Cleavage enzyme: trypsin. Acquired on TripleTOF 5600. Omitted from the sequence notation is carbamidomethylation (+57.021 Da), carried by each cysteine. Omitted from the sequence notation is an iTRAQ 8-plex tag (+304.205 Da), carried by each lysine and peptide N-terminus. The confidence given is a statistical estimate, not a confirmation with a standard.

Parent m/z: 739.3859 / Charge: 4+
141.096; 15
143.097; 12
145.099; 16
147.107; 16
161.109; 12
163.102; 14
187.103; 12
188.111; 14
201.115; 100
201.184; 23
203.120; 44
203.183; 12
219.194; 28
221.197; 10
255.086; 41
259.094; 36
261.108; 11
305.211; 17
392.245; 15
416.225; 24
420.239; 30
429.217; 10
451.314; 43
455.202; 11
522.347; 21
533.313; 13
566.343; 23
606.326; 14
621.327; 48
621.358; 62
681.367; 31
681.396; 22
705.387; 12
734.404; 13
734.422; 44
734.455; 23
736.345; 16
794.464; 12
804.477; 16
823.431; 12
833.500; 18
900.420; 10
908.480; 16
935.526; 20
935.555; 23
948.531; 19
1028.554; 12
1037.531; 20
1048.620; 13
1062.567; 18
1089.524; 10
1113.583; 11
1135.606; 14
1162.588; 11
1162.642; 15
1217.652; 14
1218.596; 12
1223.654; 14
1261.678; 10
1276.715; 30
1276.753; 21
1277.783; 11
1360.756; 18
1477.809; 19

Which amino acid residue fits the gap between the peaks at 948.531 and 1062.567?
The gap is 114.036, which matches asparagine (N), residue mass 114.043.

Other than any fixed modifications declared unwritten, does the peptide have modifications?
Nope.

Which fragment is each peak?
[(451.314, "y1+"), (566.343, "y2+"), (681.367, "y3+"), (794.464, "y4+"), (1037.531, "y6+"), (1223.654, "y8+"), (392.245, "b1+"), (621.358, "b3+"), (734.422, "b4+"), (833.500, "b5+"), (948.531, "b6+"), (1062.567, "b7+"), (305.211, "intact tag")]

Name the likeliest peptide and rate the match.
STQIVDNVVQGSQASVENIDDK
ID confidence: 99%

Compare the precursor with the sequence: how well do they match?
Computed m/z 739.3936, giving -10.4 ppm error.

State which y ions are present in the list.
y1, y2, y3, y4, y6 and y8.

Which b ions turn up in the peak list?
b1, b3, b4, b5, b6 and b7.

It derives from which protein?
Protein SIEVE ELEMENT OCCLUSION B (DS421_19g660000, A0A6B9V9X0), residues 59 to 80; the same sequence is also encoded elsewhere (other genes: 1).